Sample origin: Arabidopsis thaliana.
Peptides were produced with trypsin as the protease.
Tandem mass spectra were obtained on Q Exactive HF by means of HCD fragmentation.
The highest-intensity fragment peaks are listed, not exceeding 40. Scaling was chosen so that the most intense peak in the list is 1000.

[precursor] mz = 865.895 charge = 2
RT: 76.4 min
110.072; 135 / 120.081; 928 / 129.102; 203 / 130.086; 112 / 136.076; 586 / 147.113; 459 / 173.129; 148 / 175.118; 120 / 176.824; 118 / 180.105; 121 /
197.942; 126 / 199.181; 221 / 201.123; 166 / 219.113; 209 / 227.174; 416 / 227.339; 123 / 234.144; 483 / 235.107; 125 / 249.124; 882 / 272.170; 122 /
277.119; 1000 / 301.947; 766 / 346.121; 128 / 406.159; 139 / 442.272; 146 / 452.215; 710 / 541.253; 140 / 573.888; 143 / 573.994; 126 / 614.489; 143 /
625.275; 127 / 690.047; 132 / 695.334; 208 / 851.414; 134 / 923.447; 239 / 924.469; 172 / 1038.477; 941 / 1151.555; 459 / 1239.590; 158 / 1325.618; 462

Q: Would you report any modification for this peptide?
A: No, none to report.

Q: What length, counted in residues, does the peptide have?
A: Residues: 16.

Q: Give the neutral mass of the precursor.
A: In daltons, 1729.775, from (m/z − 1.00728) × 2.

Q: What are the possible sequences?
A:
1) FEESSIDDLSGVSMSK [very strong, 99%]

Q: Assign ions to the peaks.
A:
mz,ion
120.081,Imm-F
129.102,y1-H2O+
130.086,y1-NH3+
147.113,y1+
173.129,SI-CO internal
201.123,SI internal
234.144,y2+
249.124,a2+
277.119,b2+
346.121,EES internal
406.159,b3+
452.215,y4+
695.334,y7+
923.447,y9+
1038.477,y10+
1151.555,y11+
1325.618,y13+

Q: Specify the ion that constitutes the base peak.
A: m/z 277.119 = b2+; the first 2 residues (FE), charge 1+.

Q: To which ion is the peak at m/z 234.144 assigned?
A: Ion y2+ is the peak at m/z 234.144: the last 2 residues (SK), charge 1+.

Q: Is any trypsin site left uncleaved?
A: No missed cleavages.

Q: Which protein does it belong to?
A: Receptor-like protein kinase HERK 1 (HERK1, Q9LX66), residues 804 to 819; number of other genes with the same peptide: 3.